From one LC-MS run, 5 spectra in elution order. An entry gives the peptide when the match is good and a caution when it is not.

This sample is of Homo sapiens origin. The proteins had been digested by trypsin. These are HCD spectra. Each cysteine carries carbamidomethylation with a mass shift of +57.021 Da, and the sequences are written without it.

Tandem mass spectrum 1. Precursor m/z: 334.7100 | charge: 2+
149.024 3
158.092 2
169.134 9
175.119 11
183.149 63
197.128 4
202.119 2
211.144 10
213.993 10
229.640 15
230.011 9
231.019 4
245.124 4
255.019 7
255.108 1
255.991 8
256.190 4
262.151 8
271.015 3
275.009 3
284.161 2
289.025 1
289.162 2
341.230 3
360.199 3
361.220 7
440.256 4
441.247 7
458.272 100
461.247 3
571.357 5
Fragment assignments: y1 at 175.12 | y2 at 262.15 | y3 at 361.22 | y4 at 458.27 | y4^2 at 229.64 | y5 at 571.36 | b2 at 211.14 | y1-17 at 158.09 | y2-17 at 245.12 | y4-17 at 441.25 | a2 at 183.15 | internal PV-28 at 169.13 | internal PV at 197.13 | internal PVS at 284.16
Top hit: PLPVSR
Confidence: 45%
Alternative assignments: PIPVSR, 45%

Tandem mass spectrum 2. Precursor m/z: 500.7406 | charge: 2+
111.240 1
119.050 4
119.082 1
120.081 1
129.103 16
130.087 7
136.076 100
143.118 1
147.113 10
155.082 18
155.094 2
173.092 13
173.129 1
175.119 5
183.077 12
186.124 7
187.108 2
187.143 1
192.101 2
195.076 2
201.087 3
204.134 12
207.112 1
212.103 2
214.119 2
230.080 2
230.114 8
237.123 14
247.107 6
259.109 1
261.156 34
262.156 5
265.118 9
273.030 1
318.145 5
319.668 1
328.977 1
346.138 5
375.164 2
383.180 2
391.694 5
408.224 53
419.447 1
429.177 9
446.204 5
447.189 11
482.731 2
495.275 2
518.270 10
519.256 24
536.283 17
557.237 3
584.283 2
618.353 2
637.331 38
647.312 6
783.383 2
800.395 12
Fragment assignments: y1 at 147.11 | y2 at 204.13 | y3 at 261.16 | y4 at 408.22 | y5 at 536.28 | y6 at 637.33 | y7 at 800.40 | b2 at 201.09 | y1-18 at 129.10 | y1-17 at 130.09 | y2-18 at 186.12 | y2-17 at 187.11 | y5-17 at 519.26 | y7-18^2 at 391.69 | b2-18 at 183.08 | b3-18 at 346.14 | b4-18 at 447.19 | a2 at 173.09 | internal TQ-18 at 212.10 | internal TQ at 230.11 | internal YT-28 at 237.12 | internal YT-18 at 247.11 | internal YT at 265.12 | immonium F at 120.08 | immonium Y at 136.08
Top hit: Q(+0.98)AYTQFGGK
Confidence: 99%
Mods: deamidation on Q1

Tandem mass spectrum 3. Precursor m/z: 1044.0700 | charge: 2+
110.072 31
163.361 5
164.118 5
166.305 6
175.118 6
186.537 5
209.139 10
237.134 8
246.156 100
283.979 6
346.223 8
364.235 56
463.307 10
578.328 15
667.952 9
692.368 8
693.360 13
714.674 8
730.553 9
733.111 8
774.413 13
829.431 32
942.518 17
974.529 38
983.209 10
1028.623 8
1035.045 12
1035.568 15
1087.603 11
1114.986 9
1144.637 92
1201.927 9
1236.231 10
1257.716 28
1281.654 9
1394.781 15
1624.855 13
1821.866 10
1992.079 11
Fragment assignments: y1 at 175.12 | y2 at 246.16 | y8 at 774.41 | y10 at 974.53 | y11 at 1087.60 | y12 at 1144.64 | y13 at 1257.72 | y14 at 1394.78 | b3 at 364.24 | b4 at 463.31 | b5 at 578.33 | b6 at 692.37 | b7 at 829.43 | b8 at 942.52 | b3-18 at 346.22 | precursor-17^2 at 1035.05 | internal HV-28 at 209.14 | internal HV at 237.13 | immonium H at 110.07
Top hit: ILHVDNHIGISIAGLTADAR isolated at M+1
Confidence: 85%
Alternative assignments: anything else, 15%
Mods: none

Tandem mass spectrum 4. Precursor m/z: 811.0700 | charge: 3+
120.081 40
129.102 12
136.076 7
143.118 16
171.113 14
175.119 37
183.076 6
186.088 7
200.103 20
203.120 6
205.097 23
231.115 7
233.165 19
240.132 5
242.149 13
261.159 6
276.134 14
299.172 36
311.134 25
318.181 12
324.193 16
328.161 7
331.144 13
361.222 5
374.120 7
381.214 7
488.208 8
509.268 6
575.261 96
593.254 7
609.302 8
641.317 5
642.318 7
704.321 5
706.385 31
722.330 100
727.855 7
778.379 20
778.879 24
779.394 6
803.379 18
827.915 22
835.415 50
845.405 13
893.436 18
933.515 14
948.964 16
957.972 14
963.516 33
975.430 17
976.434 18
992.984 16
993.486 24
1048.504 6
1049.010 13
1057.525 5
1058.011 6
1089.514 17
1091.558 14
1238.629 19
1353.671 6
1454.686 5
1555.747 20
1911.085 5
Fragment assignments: y1 at 175.12 | y5 at 575.26 | y6 at 722.33 | y7 at 835.42 | y8 at 963.52 | y9 at 1091.56 | y10 at 1238.63 | y11 at 1353.67 | y12 at 1454.69 | y12^2 at 727.86 | y13 at 1555.75 | y13^2 at 778.38 | y14^2 at 827.92 | y15^2 at 893.44 | y17^2 at 992.98 | b2 at 205.10 | b3 at 318.18 | y6-18 at 704.32 | y16-17^2 at 948.96 | y18-17^2 at 1048.50 | internal GI-28 at 143.12 | internal GI at 171.11 | internal QA at 200.10 | internal MV-28 at 203.12 | internal MV at 231.12 | internal IF-28 at 233.17 | internal IQ at 242.15 | internal IF at 261.16 | internal FQ at 276.13 | internal GIQ at 299.17 | internal QAQ at 328.16 | internal AQM at 331.14 | immonium F at 120.08 | y13^2 iso1 at 778.88 | y17^2 iso1 at 993.49 | y18-17^2 iso1 at 1049.01
Top hit: FGIQAQMVTTDFQKIFPMGDR isolated at M+1
Confidence: 90%
Mods: none

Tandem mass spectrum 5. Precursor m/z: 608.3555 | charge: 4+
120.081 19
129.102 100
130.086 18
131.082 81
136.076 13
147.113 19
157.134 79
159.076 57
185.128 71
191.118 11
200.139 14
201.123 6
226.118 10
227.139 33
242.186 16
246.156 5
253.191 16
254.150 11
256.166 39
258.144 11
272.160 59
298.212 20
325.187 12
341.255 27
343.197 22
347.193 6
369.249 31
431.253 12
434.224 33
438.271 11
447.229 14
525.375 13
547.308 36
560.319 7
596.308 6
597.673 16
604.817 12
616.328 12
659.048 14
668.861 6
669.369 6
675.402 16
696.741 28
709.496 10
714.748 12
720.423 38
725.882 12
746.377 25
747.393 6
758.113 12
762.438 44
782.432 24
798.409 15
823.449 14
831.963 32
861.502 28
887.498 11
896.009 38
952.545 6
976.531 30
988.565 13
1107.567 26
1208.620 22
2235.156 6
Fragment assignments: y1 at 147.11 | y3 at 347.19 | y4 at 434.22 | y5 at 547.31 | y6 at 675.40 | y7 at 762.44 | y8 at 861.50 | y8^2 at 431.25 | y9 at 976.53 | y10 at 1107.57 | y11 at 1208.62 | y11^2 at 604.82 | y12^2 at 668.86 | y13^2 at 725.88 | y14^2 at 782.43 | y15^2 at 831.96 | y16^2 at 896.01 | y16^3 at 597.67 | y17^2 at 952.55 | y18^3 at 659.05 | y19^3 at 696.74 | y20^3 at 720.42 | y21^3 at 758.11 | b2 at 159.08 | b3 at 272.16 | b4 at 343.20 | y1-18 at 129.10 | y1-17 at 130.09 | y2-18 at 258.14 | y11-17^2 at 596.31 | y15-17^2 at 823.45 | y16-17^2 at 887.50 | b3-18 at 254.15 | b4-18 at 325.19 | b5-18 at 438.27 | a2 at 131.08 | internal AL-28 at 157.13 | internal AL at 185.13 | internal LS at 201.12 | internal IK at 242.19 | internal ALA at 256.17 | internal LAL at 298.21 | internal IKV at 341.26 | internal ALAL at 369.25 | y12^2 iso1 at 669.37
Top hit: SALALAIKVLNKTMDVSKLSAEK
Confidence: 99%
Mods: none